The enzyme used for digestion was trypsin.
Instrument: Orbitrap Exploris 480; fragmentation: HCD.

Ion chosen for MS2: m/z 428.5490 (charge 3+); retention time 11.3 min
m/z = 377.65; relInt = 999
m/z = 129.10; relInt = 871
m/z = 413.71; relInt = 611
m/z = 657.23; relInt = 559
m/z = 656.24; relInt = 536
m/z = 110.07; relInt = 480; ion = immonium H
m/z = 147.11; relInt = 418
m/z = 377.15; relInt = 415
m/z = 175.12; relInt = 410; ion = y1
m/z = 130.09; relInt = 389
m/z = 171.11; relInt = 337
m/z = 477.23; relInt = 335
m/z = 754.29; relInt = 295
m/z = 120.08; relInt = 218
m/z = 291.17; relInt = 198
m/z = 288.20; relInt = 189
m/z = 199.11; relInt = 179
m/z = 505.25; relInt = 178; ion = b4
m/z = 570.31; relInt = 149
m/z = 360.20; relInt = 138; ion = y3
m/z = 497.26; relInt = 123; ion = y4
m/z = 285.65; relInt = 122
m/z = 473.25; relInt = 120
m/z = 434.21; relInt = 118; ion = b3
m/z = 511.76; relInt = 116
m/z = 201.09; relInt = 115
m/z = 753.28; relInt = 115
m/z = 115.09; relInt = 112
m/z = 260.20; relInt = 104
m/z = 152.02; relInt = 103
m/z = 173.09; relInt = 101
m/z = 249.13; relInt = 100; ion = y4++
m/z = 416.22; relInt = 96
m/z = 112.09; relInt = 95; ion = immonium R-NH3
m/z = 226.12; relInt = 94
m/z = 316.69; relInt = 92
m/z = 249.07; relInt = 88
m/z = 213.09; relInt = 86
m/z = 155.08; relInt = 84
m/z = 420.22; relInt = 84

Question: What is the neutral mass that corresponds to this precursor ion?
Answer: 1282.625 Da, i.e. (m/z − 1.00728) × 3.

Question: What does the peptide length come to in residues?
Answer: Peptide length = 11 residues.

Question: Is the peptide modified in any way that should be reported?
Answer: No, none.

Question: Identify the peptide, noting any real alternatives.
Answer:
1. RNYAPGQHGQR, probability 0.99

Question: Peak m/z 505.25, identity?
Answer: The signal at m/z 505.25 is annotated b4: the first 4 residues (RNYA), charge 1+.

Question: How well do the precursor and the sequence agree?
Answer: The calculated value is m/z 428.5499, and the resulting error is -2.1 ppm.

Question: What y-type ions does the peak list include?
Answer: y1, y3 and y4.

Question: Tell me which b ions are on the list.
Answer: b3 and b4.